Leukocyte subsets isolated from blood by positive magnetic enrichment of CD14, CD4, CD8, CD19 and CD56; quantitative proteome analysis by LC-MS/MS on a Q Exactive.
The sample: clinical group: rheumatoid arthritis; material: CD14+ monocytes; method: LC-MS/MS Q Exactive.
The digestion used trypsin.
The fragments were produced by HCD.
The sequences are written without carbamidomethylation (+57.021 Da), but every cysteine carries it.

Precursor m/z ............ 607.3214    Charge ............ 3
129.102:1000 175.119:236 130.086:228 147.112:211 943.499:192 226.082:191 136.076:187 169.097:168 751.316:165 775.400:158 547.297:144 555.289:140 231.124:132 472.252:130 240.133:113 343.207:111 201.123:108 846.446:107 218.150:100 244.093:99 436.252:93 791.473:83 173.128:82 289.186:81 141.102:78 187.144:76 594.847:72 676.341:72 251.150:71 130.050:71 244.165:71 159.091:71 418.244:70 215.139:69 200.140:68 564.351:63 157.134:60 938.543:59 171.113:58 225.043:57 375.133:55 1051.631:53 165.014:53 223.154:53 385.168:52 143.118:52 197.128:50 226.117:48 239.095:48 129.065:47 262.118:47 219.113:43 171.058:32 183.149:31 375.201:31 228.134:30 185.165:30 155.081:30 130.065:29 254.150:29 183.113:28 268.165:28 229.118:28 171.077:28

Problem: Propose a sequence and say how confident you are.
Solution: [Acetyl]-SNMEKHLFNLKFAAK
Posterior probability: 0.99
Could also be: none found

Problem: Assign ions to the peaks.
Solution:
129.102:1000[y1-H2O+] 175.119:236[?] 130.086:228[y1-NH3+] 147.112:211[y1+] 943.499:192[?] 226.082:191[b2-H2O+] 136.076:187[?] 169.097:168[?] 751.316:165[b6-H2O+] 775.400:158[?] 547.297:144[?] 555.289:140[?] 231.124:132[?] 472.252:130[?] 240.133:113[?] 343.207:111[?] 201.123:108[y2-NH3+] 846.446:107[?] 218.150:100[y2+] 244.093:99[b2+] 436.252:93[y4+] 791.473:83[y7+] 173.128:82[?] 289.186:81[y3+] 141.102:78[?] 187.144:76[?] 594.847:72[y10++] 676.341:72[?] 251.150:71[?] 130.050:71[b1+] 244.165:71[?] 159.091:71[?] 418.244:70[y4-H2O+] 215.139:69[?] 200.140:68[y2-H2O+] 564.351:63[y5+] 157.134:60[?] 938.543:59[y8+] 171.113:58[?] 225.043:57[?] 375.133:55[b3+] 1051.631:53[y9+] 165.014:53[?] 223.154:53[?] 385.168:52[b6++] 143.118:52[?] 197.128:50[?] 226.117:48[?] 239.095:48[?] 129.065:47[?] 262.118:47[?] 219.113:43[?] 171.058:32[?] 183.149:31[?] 375.201:31[internal LFN] 228.134:30[?] 185.165:30[?] 155.081:30[?] 130.065:29[?] 254.150:29[?] 183.113:28[?] 268.165:28[?] 229.118:28[?] 171.077:28[?]